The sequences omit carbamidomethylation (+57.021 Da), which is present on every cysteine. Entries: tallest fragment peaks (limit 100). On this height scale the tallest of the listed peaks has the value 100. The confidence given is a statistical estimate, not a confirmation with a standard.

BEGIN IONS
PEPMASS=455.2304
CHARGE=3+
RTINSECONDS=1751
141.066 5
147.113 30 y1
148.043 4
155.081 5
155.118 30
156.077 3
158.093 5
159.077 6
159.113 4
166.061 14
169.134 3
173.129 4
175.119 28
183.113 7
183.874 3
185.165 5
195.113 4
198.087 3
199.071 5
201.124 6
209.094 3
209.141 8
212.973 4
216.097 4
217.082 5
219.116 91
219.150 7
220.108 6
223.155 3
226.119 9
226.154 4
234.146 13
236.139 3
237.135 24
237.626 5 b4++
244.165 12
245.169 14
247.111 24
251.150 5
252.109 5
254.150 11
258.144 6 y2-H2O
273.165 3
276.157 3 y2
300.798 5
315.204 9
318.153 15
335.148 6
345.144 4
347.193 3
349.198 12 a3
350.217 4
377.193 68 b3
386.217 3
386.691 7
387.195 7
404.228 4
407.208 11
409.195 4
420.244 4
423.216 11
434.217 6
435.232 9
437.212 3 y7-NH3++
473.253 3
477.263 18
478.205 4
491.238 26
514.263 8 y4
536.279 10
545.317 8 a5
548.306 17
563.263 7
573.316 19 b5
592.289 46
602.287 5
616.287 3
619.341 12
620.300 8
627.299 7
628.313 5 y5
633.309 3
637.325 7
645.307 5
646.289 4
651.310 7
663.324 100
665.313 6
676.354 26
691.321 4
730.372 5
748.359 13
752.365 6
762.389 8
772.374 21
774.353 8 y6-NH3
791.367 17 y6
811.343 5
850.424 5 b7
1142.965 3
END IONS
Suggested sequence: RGYPVYNHTEK
How sure: 0.99
Modifications: none; Chemical formula: C61H90N18O18; Precursor error: +1.0 ppm; Bond coverage: 7 of 10; Source protein: Glycine N-acyltransferase-like protein (Glyatl1, B1H250); Taxon: Rattus norvegicus; Precursor neutral mass: 1362.669 Da; Stretches of unproven order: R1-Y3, H8-T9
Likely also present: M[+15.9949]VATGVCR [z=2] - y1 175.119, b2 247.111, y2 335.148, y3 434.217, y4 491.238, y5 592.289, y6 663.324, y7 762.389

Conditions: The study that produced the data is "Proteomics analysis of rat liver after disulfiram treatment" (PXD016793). The sample material stems from Rattus norvegicus. The digest was prepared with trypsin. Fragmentation by HCD; spectra measured on Q Exactive.